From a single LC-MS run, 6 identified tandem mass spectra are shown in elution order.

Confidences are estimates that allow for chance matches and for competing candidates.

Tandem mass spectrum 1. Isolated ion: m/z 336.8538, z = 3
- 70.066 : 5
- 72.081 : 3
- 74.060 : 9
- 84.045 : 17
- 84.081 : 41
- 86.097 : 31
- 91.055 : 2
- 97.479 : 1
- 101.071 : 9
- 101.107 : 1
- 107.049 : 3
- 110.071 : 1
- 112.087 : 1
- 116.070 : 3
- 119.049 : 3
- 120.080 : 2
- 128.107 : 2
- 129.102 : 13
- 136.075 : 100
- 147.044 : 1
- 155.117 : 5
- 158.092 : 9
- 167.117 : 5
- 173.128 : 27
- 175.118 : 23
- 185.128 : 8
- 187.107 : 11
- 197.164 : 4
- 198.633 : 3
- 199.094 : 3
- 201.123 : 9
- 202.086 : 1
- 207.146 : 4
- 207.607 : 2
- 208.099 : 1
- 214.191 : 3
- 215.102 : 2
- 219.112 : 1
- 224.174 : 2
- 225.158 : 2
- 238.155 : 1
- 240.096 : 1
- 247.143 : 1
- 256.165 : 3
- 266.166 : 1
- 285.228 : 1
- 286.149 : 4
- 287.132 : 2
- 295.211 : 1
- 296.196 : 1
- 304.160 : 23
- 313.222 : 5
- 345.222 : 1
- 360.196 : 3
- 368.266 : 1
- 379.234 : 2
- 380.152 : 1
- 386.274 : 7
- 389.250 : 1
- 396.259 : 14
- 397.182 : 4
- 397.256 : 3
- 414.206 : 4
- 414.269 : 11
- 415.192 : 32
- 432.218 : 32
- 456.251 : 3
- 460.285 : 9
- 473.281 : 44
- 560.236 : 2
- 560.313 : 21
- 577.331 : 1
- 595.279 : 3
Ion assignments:
175.118	y1
304.160	y2
432.218	y3
595.279	y4
313.222	b3
414.269	b4
577.331	b5
158.092	y1-NH3
286.149	y2-H2O
287.132	y2-NH3
414.206	y3-H2O
415.192	y3-NH3
207.607	y3-H2O++
208.099	y3-NH3++
224.174	b2-H2O
225.158	b2-NH3
295.211	b3-H2O
296.196	b3-NH3
396.259	b4-H2O
198.633	b4-H2O++
101.107	a1
214.191	a2
285.228	a3
386.274	a4
185.128	internal-IA
74.060	immonium T
84.045	immonium E-H2O
84.081	immonium K-NH3
86.097	immonium L/I
101.071	immonium Q
112.087	immonium R-NH3
136.075	immonium Y
Putative peptide: KIATYQER
Conf.: firm, 99%
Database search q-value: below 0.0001

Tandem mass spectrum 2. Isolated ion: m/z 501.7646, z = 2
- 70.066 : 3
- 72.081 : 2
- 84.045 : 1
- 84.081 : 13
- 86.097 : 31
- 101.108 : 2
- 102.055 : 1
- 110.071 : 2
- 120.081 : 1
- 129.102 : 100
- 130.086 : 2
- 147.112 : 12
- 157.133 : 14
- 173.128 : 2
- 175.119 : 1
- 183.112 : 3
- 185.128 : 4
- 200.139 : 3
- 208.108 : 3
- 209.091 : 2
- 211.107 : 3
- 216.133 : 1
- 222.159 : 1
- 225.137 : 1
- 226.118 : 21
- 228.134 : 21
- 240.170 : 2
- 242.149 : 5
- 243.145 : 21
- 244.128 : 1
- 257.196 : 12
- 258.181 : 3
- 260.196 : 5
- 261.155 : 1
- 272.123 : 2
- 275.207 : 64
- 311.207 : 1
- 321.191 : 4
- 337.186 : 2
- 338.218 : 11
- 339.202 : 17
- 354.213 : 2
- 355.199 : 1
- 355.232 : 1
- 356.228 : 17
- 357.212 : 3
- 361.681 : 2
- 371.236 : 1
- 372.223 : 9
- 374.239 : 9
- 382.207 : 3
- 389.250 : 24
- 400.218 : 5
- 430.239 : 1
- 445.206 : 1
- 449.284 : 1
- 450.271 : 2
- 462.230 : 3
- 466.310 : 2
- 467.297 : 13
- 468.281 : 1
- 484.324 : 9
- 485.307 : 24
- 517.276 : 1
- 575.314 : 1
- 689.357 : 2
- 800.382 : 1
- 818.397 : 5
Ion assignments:
147.112	y1
462.230	y4
575.314	y5
689.357	y6
818.397	y7
185.128	b2
129.102	y1-H2O
130.086	y1-NH3
216.133	y2-H2O
445.206	y4-NH3
800.382	y7-H2O
157.133	a2
84.045	immonium E-H2O
84.081	immonium K-NH3
86.097	immonium L/I
101.108	immonium K
102.055	immonium E
Putative peptide: AIENINNSK
Conf.: good, 90%
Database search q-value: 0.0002 | Source protein: Ribose-phosphate pyrophosphokinase 3 (PRS3, P38689) | Position in protein: 259-267

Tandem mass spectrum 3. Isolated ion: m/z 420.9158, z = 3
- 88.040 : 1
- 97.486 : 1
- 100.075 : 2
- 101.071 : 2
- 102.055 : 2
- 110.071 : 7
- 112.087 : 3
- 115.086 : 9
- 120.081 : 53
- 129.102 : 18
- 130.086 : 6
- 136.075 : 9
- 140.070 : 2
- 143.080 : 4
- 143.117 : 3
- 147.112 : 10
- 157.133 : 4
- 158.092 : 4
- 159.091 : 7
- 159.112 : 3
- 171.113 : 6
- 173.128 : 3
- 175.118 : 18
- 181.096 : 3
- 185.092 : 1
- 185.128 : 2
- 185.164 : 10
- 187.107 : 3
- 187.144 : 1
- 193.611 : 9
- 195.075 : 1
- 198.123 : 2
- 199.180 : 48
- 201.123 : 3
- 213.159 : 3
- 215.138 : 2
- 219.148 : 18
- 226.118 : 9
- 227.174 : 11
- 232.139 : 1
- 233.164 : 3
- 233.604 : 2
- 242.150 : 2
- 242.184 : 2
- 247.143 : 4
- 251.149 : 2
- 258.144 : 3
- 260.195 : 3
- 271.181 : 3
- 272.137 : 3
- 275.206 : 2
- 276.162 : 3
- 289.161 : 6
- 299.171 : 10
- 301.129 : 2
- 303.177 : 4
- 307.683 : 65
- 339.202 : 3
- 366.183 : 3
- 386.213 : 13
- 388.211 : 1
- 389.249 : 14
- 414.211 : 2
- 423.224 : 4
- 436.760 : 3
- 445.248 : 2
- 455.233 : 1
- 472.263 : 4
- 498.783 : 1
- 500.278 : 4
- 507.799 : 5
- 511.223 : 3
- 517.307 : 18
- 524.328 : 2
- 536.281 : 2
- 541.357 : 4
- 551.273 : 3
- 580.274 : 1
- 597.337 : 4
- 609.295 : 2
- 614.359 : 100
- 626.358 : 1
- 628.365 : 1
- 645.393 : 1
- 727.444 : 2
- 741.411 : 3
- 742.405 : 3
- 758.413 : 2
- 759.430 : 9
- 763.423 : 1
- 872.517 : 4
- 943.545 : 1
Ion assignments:
147.112	y1
275.206	y2
645.393	y5
759.430	y6
872.517	y7
436.760	y7++
943.545	y8
507.799	y9++
247.143	b2
129.102	y1-H2O
130.086	y1-NH3
628.365	y5-NH3
741.411	y6-H2O
742.405	y6-NH3
219.148	a2
101.071	immonium Q
102.055	immonium E
120.081	immonium F
Putative peptide: FVAALNQELKK
Conf.: firm, 99%
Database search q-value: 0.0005 | Source protein: Low-affinity phosphate transporter PHO91 (PHO91, P27514) | Position in protein: 73-83

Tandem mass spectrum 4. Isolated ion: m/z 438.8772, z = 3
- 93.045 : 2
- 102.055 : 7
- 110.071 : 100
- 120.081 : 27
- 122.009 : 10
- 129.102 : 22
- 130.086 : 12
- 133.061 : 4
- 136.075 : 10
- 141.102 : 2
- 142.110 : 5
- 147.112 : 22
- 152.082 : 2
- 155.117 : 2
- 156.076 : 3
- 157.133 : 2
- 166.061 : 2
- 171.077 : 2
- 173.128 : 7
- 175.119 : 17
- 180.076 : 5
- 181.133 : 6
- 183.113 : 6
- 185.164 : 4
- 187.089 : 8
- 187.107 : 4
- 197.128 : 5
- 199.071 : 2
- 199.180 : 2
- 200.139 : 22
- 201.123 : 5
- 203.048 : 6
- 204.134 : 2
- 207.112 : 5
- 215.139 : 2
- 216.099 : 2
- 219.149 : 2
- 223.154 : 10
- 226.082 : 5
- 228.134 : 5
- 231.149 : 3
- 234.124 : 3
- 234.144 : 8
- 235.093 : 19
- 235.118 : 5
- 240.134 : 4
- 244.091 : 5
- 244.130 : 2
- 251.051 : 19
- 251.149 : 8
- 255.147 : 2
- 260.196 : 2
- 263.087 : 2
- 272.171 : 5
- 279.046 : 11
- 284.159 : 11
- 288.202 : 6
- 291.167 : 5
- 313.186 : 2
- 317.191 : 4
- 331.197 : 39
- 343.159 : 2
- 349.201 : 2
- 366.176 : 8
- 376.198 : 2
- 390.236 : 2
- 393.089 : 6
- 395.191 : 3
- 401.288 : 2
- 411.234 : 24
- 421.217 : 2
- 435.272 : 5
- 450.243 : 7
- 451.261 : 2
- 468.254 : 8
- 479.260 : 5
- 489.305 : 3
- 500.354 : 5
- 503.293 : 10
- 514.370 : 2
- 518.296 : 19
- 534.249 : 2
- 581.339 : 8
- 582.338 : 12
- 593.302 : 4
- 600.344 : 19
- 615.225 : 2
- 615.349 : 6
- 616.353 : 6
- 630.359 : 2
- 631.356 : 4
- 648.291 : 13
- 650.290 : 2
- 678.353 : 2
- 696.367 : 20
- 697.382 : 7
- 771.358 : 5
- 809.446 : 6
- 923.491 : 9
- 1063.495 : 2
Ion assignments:
147.112	y1
234.144	y2
331.197	y3
468.254	y4
581.339	y5
696.367	y6
809.446	y7
923.491	y8
263.087	b2
129.102	y1-H2O
130.086	y1-NH3
313.186	y3-H2O
450.243	y4-H2O
678.353	y6-H2O
235.093	a2
343.159	internal-NLD
366.176	internal-DIH
393.089	internal-C(+45.99)EN
479.260	internal-LDIH
102.055	immonium E
110.071	immonium H
Putative peptide: IC(+45.99)ENLDIHPSK
Conf.: firm, 99%
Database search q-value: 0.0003 | Source protein: Ribose-phosphate pyrophosphokinase 5 (PRS5, Q12265) | Position in protein: 21-31
Probable co-eluting peptide: KIEFPPPSVAAR, charge 3, m/z 437.92; its peaks: y1 175.119, y3 317.191, y5 503.293, b4 518.296, y6 600.344, b5 615.349

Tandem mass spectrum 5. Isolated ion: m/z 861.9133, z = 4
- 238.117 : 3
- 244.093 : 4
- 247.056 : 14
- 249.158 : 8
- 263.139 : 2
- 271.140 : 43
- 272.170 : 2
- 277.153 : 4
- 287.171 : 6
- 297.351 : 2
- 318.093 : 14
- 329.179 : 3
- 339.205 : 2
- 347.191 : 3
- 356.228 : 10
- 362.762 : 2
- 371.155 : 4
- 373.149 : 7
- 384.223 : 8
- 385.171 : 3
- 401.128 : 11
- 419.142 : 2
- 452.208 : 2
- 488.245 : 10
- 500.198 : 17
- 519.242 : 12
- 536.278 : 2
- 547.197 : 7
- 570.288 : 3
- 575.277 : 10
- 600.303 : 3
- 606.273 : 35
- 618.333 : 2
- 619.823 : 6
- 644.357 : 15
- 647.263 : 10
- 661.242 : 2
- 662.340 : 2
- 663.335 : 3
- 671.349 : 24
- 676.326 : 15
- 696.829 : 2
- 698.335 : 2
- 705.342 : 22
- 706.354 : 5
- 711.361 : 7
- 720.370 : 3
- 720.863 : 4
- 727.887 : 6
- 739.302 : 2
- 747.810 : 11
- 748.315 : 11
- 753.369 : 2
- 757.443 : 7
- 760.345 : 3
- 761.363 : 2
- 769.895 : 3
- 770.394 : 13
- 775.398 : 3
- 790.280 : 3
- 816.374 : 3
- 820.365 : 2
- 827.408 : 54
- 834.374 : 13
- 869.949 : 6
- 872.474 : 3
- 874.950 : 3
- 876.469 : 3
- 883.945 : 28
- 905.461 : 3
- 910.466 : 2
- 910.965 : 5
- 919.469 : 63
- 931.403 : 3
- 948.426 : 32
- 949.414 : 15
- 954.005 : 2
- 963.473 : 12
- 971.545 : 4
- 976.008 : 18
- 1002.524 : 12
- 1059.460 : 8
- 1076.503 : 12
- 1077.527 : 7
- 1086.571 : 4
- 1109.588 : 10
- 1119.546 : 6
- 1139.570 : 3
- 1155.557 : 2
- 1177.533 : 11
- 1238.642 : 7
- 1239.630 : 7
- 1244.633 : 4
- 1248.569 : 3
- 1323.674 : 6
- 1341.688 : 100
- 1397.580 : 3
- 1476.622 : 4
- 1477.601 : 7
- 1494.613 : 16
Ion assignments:
347.191	y3
519.242	y5
606.273	y6
705.342	y7
834.374	y8
948.426	y9
1177.533	y11
1248.569	y12
1397.580	y13
1494.613	y14
747.810	y14++
263.139	b2
618.333	b6
1002.524	b9
1139.570	b10
570.288	b10++
1238.642	b11
619.823	b11++
663.335	b12++
720.370	b13++
769.895	b14++
827.408	b15++
883.945	b16++
919.469	b17++
976.008	b18++
329.179	y3-H2O
816.374	y8-H2O
931.403	y9-NH3
1059.460	y10-NH3
1476.622	y14-H2O
1477.601	y14-NH3
739.302	y14-NH3++
711.361	b13-H2O++
874.950	b16-H2O++
910.466	b17-H2O++
910.965	b17-NH3++
244.093	internal-NE
247.056	internal-PC(+45.99)
318.093	internal-PC(+45.99)A
419.142	internal-PC(+45.99)AT
547.197	internal-PC(+45.99)ATQ
661.242	internal-PC(+45.99)ATQN
748.315	y14++ isotope
Putative peptide: YVAGARPWTHVSNVDIALPC(+45.99)ATQNEVSGDEAK
Conf.: firm, 99%
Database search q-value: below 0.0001 | Source protein: NADP-specific glutamate dehydrogenase 2 (GDH3, P39708) | Position in protein: 295-326

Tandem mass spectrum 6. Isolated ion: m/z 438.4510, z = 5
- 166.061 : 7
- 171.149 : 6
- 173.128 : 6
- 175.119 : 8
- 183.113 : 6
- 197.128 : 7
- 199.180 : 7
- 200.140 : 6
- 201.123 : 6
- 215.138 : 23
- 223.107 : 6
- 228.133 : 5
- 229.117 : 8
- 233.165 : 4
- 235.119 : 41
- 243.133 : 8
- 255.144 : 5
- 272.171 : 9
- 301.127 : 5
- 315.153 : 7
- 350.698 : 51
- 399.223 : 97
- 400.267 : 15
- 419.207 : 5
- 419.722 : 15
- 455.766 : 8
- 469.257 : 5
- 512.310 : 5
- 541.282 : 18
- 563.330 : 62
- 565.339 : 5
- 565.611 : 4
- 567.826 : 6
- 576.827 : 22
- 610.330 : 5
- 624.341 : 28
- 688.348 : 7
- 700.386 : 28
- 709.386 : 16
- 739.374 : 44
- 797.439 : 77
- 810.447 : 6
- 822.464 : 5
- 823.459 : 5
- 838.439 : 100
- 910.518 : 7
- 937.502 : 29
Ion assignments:
175.119	y1
272.171	y2
400.267	y3
563.330	y4
700.386	y5
350.698	y5++
797.439	y6
399.223	y6++
910.518	y7
455.766	y7++
512.310	y8++
576.827	y9++
709.386	b7
838.439	b8
419.722	b8++
937.502	b9
469.257	b9++
255.144	y2-NH3
567.826	y9-H2O++
810.447	a8
201.123	internal-EV-CO
215.138	internal-EL-CO
229.117	internal-EV
235.119	internal-PH
243.133	internal-EL
301.127	internal-HY
Putative peptide: VDGRLPAEVVELLPHYKPR
Conf.: firm, 99%
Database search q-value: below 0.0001 | Source protein: Transcription elongation factor SPT4 (SPT4, P32914) | Position in protein: 78-96

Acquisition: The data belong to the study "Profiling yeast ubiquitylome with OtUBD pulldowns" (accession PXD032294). The sample material stems from Saccharomyces cerevisiae. The digest was prepared with trypsin. The experiment used Q Exactive as its mass spectrometer.